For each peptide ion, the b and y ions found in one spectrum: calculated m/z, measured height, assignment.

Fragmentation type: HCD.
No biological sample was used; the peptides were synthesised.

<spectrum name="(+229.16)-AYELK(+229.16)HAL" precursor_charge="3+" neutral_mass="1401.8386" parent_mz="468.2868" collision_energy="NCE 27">
<m_z>706.40 697.46 600.86 593.31 532.33 464.27 405.77 349.23 340.20 203.14 132.10</m_z>
<relInt>1 1 21 8 100 2 4 2 9 7 2</relInt>
<ion>"b4" "y4" "b6++" "b3" "b5++" "b2" "y5++" "y4++" "y3" "y2" "y1"</ion>
</spectrum>

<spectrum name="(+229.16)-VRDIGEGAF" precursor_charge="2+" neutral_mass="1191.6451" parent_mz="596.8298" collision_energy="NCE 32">
<m_z>1027.57 956.54 899.51 770.47 713.45 600.37 593.29 514.29 485.34 480.21 478.77 450.26 423.19 385.74 357.23 294.14 237.12 166.09</m_z>
<relInt>19 29 21 8 6 39 8 100 2 2 97 68 2 10 7 3 14 53</relInt>
<ion>"b8" "b7" "b6" "b5" "b4" "b3" "y6" "b8++" "b2" "y5" "b7++" "b6++" "y4" "b5++" "b4++" "y3" "y2" "y1"</ion>
</spectrum>

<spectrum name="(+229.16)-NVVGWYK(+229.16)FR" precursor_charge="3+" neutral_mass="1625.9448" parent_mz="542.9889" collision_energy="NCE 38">
<m_z>1184.68 1085.61 1028.59 948.51 842.51 785.45 726.92 679.45 653.39 642.38 599.37 592.84 542.35 514.80 443.28 421.76 344.21 340.23 322.19 175.12</m_z>
<relInt>12 26 7 5 9 23 43 9 66 34 87 36 83 8 100 12 67 6 16 85</relInt>
<ion>"y7" "y6" "y5" "b6" "y4" "b5" "b8++" "y3" "b7++" "y8++" "b4" "y7++" "b3" "y5++" "b2" "y4++" "b1" "y3++" "y2" "y1"</ion>
</spectrum>

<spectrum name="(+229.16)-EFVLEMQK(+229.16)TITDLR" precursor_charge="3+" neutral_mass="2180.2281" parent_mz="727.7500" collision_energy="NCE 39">
<m_z>1106.58 1004.07 978.52 947.52 912.02 890.01 847.48 839.49 788.95 782.94 732.42 667.89 617.36 605.35 506.28 504.28 359.21 288.20 175.12</m_z>
<relInt>1 2 2 20 2 1 7 2 2 4 5 2 1 11 11 1 12 100 16</relInt>
<ion>"b7" "b13++" "b6" "b12++" "y13++" "b11++" "b5" "b10++" "y11++" "b9++" "b8++" "y9++" "y5" "b3" "b2" "y4" "b1" "y2" "y1"</ion>
</spectrum>

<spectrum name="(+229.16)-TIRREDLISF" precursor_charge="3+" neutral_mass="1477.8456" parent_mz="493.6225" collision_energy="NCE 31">
<m_z>657.39 613.87 557.33 500.79 479.29 443.28 378.76 253.12 166.09</m_z>
<relInt>14 24 37 100 5 5 8 32 36</relInt>
<ion>"b9++" "b8++" "b7++" "b6++" "y4" "b5++" "b4++" "y2" "y1"</ion>
</spectrum>

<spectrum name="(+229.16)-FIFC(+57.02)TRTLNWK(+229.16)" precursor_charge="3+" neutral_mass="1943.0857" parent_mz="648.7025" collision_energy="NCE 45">
<m_z>1568.82 1567.86 1454.78 1382.75 1307.71 1155.62 898.47 890.53 797.42 789.48 784.43 727.89 691.88 676.40 637.39 578.31 574.34 562.36 527.79 523.82 490.32 377.24 376.28</m_z>
<relInt>2 2 3 2 2 1 11 14 23 15 4 4 4 34 54 1 3 42 5 3 88 100 67</relInt>
<ion>"b10" "y10" "y9" "b9" "y8" "b7" "b5" "y5" "b4" "y4" "y10++" "y9++" "b9++" "y3" "b3" "b7++" "y7++" "y2" "b6++" "y6++" "b2" "b1" "y1"</ion>
</spectrum>

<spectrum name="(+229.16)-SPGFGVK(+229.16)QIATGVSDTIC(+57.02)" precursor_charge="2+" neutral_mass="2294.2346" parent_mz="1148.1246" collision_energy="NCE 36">
<m_z>1544.92 1443.87 1372.84 1259.75 1131.69 1059.10 1002.56 990.03 952.04 923.41 894.52 852.38 851.01 801.47 774.43 772.96 751.33 722.44 686.92 675.37 618.34 595.24 471.28 414.26 393.18 317.20 292.13 179.05</m_z>
<relInt>2 5 5 8 8 10 44 4 100 1 15 2 46 62 12 35 1 53 50 12 12 2 8 1 3 88 17 28</relInt>
<ion>"b11" "b10" "b9" "b8" "b7" "b17++" "b16++" "y17++" "b15++" "y9" "b14++" "y8" "b13++" "b12++" "b6" "b11++" "y7" "b10++" "b9++" "b5" "b4" "y5" "b3" "b2" "y3" "b1" "y2" "y1"</ion>
</spectrum>

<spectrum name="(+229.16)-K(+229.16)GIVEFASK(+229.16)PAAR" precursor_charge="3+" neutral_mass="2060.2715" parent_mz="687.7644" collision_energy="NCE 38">
<m_z>1474.86 1304.75 1205.68 1076.64 985.64 944.09 929.57 908.57 858.54 856.60 824.52 771.50 757.53 737.93 652.88 602.38 566.86 538.82 493.33 465.29 428.80 414.25 386.26 379.27 322.73 294.22 246.16 175.12</m_z>
<relInt>9 11 8 16 11 22 12 7 13 4 14 5 12 5 7 9 17 25 46 5 20 39 7 37 14 12 4 100</relInt>
<ion>"y12" "y10" "y9" "y8" "b5" "b12++" "y7" "b11++" "y6" "b4" "b9++" "y5" "b3" "y12++" "y10++" "b7++" "b6++" "y8++" "b5++" "y7++" "b4++" "y4" "y5++" "b3++" "b2++" "b1++" "y2" "y1"</ion>
</spectrum>